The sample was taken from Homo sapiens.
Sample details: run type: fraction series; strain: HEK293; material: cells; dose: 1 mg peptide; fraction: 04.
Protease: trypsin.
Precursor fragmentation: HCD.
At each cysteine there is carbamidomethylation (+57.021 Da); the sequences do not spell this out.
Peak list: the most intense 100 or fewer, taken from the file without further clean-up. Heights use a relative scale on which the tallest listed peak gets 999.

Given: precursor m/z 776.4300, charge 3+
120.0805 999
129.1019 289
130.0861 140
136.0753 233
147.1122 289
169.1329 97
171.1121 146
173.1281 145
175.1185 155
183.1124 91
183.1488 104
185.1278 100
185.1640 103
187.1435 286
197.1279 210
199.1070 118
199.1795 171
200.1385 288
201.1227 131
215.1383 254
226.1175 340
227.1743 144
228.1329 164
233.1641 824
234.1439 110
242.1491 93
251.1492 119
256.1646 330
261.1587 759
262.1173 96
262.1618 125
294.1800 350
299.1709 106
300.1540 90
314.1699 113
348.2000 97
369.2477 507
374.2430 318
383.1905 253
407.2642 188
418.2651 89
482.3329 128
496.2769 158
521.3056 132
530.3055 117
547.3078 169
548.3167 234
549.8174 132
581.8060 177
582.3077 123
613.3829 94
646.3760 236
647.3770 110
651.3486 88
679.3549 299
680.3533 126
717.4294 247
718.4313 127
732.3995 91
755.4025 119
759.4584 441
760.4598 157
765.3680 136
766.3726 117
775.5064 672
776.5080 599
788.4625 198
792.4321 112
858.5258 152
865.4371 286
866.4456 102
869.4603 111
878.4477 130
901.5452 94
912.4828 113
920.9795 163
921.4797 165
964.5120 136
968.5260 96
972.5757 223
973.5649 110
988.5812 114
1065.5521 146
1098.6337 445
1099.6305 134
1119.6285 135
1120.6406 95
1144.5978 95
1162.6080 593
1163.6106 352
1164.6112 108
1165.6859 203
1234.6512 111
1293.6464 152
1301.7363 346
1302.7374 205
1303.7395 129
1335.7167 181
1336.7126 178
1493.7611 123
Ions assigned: 120.08 is imm. F; 129.10 is y1-H2O+; 130.09 is y1-NH3+; 147.11 is y1+; 197.13 is y3++; 233.16 is a2+; 261.16 is b2+; 262.16 is b2+ iso1; 294.18 is y2+; 348.20 is int. PLH; 374.24 is b3+; 521.31 is y4+; 548.32 is int. PLHSL; 581.81 is y10++; 582.31 is y10++ iso1; 679.35 is int. PLHSLM; 680.35 is int. PLHSLM iso1; 732.40 is y6-H2O+; 865.44 is y7+; 866.45 is y7+ iso1; 920.98 is y16++; 921.48 is y16++ iso1; 964.51 is y8+; 968.53 is y17-H2O++; 1065.55 is y9+; 1144.60 is y10-H2O+; 1162.61 is y10+; 1163.61 is y10+ iso1; 1164.61 is y10+ iso2; 1165.69 is b10+; 1293.65 is y11+; 1493.76 is y13+
Ranking:
1. FLIIPLHSLMPTVN[Deamidated]QTQVFK (confident)
PTMs: deamidation on N14
Theoretical neutral mass: 2326.2759 Da
Organism: Homo sapiens
Residues whose order the peaks leave open: F1-L2, P5-H7, S8-L9, N14-T16